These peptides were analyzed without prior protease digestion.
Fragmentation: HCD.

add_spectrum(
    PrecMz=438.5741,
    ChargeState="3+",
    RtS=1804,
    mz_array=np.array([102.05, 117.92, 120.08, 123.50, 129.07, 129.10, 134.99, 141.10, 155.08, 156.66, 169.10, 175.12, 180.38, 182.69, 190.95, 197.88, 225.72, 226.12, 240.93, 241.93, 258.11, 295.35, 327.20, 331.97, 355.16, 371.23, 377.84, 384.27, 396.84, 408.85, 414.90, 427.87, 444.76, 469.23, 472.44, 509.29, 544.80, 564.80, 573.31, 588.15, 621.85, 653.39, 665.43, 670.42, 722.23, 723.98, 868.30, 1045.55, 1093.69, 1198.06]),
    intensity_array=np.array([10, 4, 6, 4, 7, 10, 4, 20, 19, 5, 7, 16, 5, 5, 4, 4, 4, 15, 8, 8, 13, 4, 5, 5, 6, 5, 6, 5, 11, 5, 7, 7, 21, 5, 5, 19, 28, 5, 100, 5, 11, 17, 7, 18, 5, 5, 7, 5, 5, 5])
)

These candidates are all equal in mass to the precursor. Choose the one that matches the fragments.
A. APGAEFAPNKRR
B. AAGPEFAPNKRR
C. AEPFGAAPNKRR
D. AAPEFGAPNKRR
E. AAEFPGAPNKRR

A, i.e. APGAEFAPNKRR.

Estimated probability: 99%
Annotated peaks: imm E at 102.05, imm F at 120.08, int GA at 129.07, a2 at 141.10, int PG at 155.08, b2 at 169.10, y1 at 175.12, b3 at 226.12, int GAE at 258.11, y5-NH3^2 at 327.20, int PGAE at 355.16, y6^2 at 371.23, y11^3 at 414.90, y7^2 at 444.76, y8^2 at 509.29, y9^2 at 544.80, y10-NH3^2 at 564.80, y10^2 at 573.31, y11^2 at 621.85, y5-NH3 at 653.39, y5 at 670.42